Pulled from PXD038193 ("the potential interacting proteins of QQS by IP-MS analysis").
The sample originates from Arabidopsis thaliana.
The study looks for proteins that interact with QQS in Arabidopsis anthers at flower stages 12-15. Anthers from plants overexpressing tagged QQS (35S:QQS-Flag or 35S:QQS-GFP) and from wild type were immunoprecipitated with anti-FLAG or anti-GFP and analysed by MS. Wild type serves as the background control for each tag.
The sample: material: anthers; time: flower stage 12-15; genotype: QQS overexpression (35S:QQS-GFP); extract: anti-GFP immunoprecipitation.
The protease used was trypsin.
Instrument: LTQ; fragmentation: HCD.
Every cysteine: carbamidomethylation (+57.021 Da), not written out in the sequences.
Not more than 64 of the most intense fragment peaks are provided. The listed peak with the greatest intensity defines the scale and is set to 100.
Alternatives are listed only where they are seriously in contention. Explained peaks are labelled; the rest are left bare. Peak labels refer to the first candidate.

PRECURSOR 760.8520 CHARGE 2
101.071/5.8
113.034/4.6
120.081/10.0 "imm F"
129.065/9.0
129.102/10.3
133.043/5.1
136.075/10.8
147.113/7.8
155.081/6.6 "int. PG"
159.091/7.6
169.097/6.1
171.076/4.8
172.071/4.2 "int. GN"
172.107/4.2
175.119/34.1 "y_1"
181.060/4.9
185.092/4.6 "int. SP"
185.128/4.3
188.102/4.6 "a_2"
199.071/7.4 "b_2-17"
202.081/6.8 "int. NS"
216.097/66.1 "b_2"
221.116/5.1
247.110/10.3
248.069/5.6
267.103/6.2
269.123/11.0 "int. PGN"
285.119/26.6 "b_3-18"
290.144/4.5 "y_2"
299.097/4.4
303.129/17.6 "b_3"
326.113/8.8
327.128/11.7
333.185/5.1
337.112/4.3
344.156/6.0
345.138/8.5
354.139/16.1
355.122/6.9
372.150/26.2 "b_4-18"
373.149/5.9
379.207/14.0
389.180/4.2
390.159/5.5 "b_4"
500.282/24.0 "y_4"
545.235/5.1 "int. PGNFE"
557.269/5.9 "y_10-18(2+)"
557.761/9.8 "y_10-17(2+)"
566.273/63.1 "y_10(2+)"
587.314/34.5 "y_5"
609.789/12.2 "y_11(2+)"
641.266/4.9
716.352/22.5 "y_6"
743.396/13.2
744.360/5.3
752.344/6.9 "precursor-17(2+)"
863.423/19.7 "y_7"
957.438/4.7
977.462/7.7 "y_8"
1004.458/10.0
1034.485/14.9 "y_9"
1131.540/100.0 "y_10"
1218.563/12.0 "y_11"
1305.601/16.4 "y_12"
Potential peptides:
1) TNSSPGNFESPLDR (confidence 0.99)
Formula: C63H97N19O25
Calculated mass: 1519.6903 Da
Precursor error: -0.6 ppm
Bonds covered: 11 of 13
Measured neutral mass: 1519.689 Da
Stretches of unproven order: T1-N2, P11-L12